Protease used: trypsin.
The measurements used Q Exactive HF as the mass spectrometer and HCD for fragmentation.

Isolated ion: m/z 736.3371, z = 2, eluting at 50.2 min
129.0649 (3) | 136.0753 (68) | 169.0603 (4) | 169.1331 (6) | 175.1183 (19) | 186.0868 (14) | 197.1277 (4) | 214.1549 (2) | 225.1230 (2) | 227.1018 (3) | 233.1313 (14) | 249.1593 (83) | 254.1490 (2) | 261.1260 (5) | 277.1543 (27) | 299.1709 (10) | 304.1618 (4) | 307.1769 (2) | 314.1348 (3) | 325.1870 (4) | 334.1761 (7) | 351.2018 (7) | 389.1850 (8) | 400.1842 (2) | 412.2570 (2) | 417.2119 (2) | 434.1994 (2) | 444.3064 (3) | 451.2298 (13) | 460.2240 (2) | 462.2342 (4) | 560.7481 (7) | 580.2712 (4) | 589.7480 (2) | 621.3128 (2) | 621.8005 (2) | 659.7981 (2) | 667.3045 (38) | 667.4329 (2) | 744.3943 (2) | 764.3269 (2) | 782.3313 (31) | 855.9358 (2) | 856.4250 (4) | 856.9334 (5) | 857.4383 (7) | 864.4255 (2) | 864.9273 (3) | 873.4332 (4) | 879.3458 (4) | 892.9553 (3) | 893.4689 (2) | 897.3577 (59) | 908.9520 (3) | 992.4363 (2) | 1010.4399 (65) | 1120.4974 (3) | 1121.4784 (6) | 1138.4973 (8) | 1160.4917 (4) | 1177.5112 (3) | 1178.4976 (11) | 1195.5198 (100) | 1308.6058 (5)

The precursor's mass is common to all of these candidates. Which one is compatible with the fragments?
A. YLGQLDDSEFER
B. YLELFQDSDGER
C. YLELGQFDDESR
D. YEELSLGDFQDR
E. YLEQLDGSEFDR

Which one? A, YLGQLDDSEFER.

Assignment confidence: confident, 99%
Annotation: 136.0753 is imm(Y), 175.1183 is y1, 186.0868 is int(GQ), 249.1593 is a2, 277.1543 is b2, 299.1709 is int(LGQ), 304.1618 is y2, 334.1761 is b3, 412.2570 is int(LGQL), 434.1994 is y3-NH3, 451.2298 is y3, 462.2342 is b4, 560.7481 is y9-H2O++, 580.2712 is y4, 589.7480 is y10-NH3++, 667.3045 is y5, 764.3269 is y6-H2O, 782.3313 is y6, 879.3458 is y7-H2O, 897.3577 is y7, 992.4363 is y8-H2O, 1010.4399 is y8, 1120.4974 is y9-H2O, 1121.4784 is y9-NH3, 1138.4973 is y9, 1177.5112 is y10-H2O, 1178.4976 is y10-NH3, 1195.5198 is y10, 1308.6058 is y11